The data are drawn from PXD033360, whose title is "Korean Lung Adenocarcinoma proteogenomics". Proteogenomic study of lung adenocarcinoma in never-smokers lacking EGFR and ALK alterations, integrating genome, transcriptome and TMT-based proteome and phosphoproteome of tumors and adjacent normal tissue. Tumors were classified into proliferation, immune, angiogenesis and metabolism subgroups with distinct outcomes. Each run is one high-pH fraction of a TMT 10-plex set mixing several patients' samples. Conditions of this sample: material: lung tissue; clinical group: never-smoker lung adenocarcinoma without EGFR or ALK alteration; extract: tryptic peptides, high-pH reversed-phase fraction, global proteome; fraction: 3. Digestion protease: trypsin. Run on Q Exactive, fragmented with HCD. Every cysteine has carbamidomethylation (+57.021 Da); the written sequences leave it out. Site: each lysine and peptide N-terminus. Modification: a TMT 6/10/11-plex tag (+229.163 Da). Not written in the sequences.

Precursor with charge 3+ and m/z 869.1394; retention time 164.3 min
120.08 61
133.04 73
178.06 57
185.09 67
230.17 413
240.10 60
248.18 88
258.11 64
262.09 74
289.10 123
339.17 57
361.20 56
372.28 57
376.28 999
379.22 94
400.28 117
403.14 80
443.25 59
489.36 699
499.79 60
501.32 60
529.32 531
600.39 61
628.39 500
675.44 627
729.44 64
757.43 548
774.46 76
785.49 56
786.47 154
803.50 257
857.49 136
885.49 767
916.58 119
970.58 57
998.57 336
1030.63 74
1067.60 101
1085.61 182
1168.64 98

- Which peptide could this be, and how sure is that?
  GLEVEQLSTTCQNLQWLK
Reliability: 0.99
Also possible: none

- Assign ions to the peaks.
  133.04 -> C(cam) immonium, 230.17 -> cleaved tag, 240.10 -> internal EQ-H2O, 258.11 -> internal EQ, 262.09 -> internal TC, 289.10 -> internal CQ, 372.28 -> a2, 376.28 -> y1, 400.28 -> b2, 403.14 -> internal CQN, 489.36 -> y2, 501.32 -> a3, 529.32 -> b3, 600.39 -> a4, 628.39 -> b4, 675.44 -> y3, 729.44 -> a5, 757.43 -> b5, 785.49 -> y4-H2O, 786.47 -> y4-NH3, 803.50 -> y4, 857.49 -> a6, 885.49 -> b6, 916.58 -> y5, 970.58 -> a7, 998.57 -> b7, 1030.63 -> y6, 1067.60 -> b8-H2O, 1085.61 -> b8, 1168.64 -> b9-H2O